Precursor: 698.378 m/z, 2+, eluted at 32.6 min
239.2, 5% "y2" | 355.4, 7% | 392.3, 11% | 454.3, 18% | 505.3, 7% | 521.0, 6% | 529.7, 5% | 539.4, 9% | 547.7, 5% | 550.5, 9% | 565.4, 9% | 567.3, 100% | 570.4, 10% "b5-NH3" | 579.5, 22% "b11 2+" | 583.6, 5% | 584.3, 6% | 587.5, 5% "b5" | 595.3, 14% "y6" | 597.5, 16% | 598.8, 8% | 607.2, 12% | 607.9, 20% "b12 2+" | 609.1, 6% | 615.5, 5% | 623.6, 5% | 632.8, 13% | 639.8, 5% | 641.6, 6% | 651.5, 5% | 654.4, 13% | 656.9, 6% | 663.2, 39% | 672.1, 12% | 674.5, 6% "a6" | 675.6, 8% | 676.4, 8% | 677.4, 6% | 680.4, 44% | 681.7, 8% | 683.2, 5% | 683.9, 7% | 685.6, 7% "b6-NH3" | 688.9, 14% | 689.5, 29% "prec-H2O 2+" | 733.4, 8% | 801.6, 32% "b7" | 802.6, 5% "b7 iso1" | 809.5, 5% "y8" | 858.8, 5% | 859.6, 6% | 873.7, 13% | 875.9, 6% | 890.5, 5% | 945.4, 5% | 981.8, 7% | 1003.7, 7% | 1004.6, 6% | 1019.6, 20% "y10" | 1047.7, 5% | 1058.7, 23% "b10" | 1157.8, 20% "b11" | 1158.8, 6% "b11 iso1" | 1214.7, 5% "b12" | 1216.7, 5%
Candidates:
* KTFPLDVGSIVGY | 0.99
Calculated mass: 1394.7446 Da
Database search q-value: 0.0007
Protein's organism: Homo sapiens

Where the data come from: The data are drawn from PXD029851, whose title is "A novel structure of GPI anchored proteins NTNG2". Sampled organism(s): Homo sapiens. Conditions of this sample: strain: Expi293F; material: purified protein from PI-PLC-released cell supernatant; genotype: transient expression of HA-NTNG2; extract: HA affinity purification, in-gel chymotrypsin digest. enzyme=chymotrypsin. Which instrument? LTQ Orbitrap Velos. Fragment m/z values are accurate only to about 0.5.